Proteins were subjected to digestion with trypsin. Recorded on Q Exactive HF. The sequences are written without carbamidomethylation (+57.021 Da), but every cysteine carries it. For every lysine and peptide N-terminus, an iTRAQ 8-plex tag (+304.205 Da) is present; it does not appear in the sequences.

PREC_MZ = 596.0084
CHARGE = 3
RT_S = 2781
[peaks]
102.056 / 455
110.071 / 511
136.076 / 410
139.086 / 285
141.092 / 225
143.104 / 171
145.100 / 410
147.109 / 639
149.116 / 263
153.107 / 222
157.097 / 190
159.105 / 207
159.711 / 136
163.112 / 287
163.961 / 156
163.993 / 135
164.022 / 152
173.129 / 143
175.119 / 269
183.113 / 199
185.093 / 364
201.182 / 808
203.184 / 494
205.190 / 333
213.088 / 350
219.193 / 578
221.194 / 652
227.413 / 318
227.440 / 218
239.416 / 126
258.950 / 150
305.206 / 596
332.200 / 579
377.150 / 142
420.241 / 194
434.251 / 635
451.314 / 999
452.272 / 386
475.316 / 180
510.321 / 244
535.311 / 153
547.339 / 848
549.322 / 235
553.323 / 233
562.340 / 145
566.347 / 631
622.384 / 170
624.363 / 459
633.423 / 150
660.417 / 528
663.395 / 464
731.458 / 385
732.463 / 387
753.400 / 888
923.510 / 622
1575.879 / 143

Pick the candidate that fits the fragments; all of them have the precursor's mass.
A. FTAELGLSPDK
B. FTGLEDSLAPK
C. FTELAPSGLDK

Choice A, FTAELGLSPDK.

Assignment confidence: near certain, 99%
Marked peaks: y1 = 451.314 | y2 = 566.347 | y3 = 663.395 | y3^2 = 332.200 | b1 = 452.272 | b2 = 553.323 | b3 = 624.363 | b4 = 753.400 | b6 = 923.510 | y2-NH3 = 549.322 | b2-H2O = 535.311 | imm(E) = 102.056